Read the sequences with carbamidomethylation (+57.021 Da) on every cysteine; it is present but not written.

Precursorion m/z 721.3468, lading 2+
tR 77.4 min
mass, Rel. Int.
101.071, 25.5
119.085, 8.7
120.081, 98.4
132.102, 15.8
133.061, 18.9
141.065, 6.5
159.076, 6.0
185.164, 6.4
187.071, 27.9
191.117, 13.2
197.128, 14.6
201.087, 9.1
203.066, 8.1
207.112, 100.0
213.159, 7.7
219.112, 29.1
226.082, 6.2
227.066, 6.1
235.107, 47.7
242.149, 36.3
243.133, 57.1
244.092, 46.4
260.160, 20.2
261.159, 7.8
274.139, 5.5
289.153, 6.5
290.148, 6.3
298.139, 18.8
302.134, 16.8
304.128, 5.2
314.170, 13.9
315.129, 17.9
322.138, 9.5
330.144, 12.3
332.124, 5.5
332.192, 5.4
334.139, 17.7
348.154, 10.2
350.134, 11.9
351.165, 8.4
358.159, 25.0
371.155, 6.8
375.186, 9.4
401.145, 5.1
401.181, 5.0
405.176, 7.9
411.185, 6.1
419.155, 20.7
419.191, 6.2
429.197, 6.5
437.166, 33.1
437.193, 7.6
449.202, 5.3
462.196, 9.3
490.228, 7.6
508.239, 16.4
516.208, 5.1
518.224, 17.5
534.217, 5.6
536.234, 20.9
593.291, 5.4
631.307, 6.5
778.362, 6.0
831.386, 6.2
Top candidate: SFSDVIEAFADQL
Probability: 99%
Other possibilities: nothing close
Mods: none
Precursor error: +1.2 ppm
Matched intensity: 84%
Bond coverage: 9 of 12
Ions assigned: imm. Q 101.071 | imm. F 120.081 | y1 132.102 | int. AD-CO 159.076 | int. VI-CO 185.164 | int. AD 187.071 | int. AF-CO 191.117 | int. EA 201.087 | int. SD 203.066 | a2 207.112 | int. VI 213.159 | int. AF 219.112 | b2 235.107 | y2-H2O 242.149 | y2-NH3 243.133 | int. DQ 244.092 | y2 260.160 | int. AFA 290.148 | int. SDV 302.134 | b3-H2O 304.128 | int. IEA 314.170 | int. ADQ 315.129 | b3 322.138 | int. EAF-H2O 330.144 | int. FSD-H2O 332.124 | int. FAD 334.139 | int. EAF 348.154 | int. FSD 350.134 | y3-NH3 358.159 | y3 375.186 | int. AFAD 405.176 | b4-H2O 419.155 | int. EAFA 419.191 | y4-NH3 429.197 | b4 437.166 | int. FSDV 449.202 | int. FADQ 462.196 | a5 508.239 | b5-H2O 518.224 | b5 536.234 | y5 593.291 | b6-H2O 631.307 | b7 778.362 | b8-H2O 831.386

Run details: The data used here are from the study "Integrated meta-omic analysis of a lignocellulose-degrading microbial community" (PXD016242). Experimental condition: organism: SEM1b microbial consortium (Ruminiclostridium thermocellum, Coprothermobacter proteolyticus, Methanothermobacter thermautotrophicus and others); material: cells from culture; medium: spruce cellulose medium; time: 18 h. Protein cleavage by trypsin. Acquisition details: instrument Q Exactive, fragmentation HCD.